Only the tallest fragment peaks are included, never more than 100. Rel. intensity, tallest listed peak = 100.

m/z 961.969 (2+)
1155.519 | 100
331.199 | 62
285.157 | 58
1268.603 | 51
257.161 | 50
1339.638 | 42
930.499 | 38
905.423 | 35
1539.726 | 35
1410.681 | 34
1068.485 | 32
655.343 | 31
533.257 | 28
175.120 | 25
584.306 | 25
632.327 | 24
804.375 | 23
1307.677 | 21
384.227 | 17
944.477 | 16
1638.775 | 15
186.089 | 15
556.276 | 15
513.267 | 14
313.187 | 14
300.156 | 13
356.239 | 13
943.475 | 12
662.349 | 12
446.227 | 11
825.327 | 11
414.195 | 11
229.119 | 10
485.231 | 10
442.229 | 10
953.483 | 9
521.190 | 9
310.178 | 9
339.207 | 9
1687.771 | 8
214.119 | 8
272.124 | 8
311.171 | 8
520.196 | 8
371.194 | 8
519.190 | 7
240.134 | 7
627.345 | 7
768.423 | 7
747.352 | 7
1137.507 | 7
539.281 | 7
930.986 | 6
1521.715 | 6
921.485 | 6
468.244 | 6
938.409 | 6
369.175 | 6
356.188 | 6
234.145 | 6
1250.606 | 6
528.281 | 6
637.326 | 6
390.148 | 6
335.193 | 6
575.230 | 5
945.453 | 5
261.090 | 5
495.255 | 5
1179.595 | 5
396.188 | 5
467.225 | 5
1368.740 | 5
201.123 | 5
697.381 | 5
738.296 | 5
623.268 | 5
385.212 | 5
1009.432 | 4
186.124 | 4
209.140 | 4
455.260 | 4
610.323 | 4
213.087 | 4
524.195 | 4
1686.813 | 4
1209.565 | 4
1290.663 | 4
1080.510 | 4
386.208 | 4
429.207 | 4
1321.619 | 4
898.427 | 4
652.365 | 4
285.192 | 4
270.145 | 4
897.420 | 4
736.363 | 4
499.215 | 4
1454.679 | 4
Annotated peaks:
y11: 1155.519
y3: 331.199
b4: 285.157
y12: 1268.603
a4: 257.161
y13: 1339.638
y9: 905.423
y15: 1539.726
y14: 1410.681
y10: 1068.485
b8: 655.343
y5: 533.257
b7: 584.306
y6: 632.327
y8: 804.375
b5: 384.227
y16: 1638.775
b3: 186.089
b6: 513.267
y3-H2O: 313.187
int(VEA): 300.156
y4: 446.227
int(VE): 229.119
int(GGV): 214.119
int(EAA): 272.124
int(VEAA): 371.194
a8: 627.345
b9: 768.423
y7: 747.352
y11-H2O: 1137.507
y15-H2O: 1521.715
y2: 234.145
y12-H2O: 1250.606
b8-H2O: 637.326
b6-H2O: 495.255
int(IS): 201.123
int(GVVE): 385.212
int(DP): 213.087
y13-H2O: 1321.619
Peptide call: AGGVVEAAISYTGDVSDPSK
Match confidence: 99%
Other candidates: none
Theoretical neutral mass: 1921.9269 Da
Matched intensity: 65%
Residues the ladder does not order: A1-G3, S19-K20

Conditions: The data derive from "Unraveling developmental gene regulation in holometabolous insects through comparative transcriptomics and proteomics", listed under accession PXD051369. The sample analysed here came from Bombyx mori. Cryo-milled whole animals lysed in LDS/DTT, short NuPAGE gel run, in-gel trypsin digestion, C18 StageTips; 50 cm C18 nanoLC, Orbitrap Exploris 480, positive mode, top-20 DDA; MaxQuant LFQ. Experimental condition: material: whole animal; time: pupa, day 3 post-pupation; stage: pupa. Proteolysis: trypsin. Acquired on Orbitrap Exploris 480 with HCD.